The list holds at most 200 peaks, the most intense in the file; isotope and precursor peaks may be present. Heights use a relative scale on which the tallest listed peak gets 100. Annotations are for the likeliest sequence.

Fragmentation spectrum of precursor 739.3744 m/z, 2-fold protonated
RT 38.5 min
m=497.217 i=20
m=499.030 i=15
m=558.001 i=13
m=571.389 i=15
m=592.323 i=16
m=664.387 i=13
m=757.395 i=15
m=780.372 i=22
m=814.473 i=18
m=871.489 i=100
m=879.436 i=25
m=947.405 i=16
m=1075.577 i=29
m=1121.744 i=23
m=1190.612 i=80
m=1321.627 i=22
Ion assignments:
| m/z | ion |
|---|---|
| 871.489 | y9 |
| 1190.612 | y12 |
| 1075.577 | y11 |
| 1321.627 | y13 |
| 814.473 | y8 |
| 571.389 | y5 |
Ranking:
#1 GVMDGFGGADLTIPK: strong, 90%
Calculated mass: 1476.7283 Da; Explained intensity: 60%; Neutral mass: 1476.734 Da

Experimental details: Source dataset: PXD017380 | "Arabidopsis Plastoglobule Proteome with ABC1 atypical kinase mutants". organism=Arabidopsis thaliana. Recorded for this sample: strain: Col-0; time: 2.5 weeks growth; medium: soil, 16 hour photoperiod. Proteins were cut into peptides with trypsin. The data come from Q Exactive.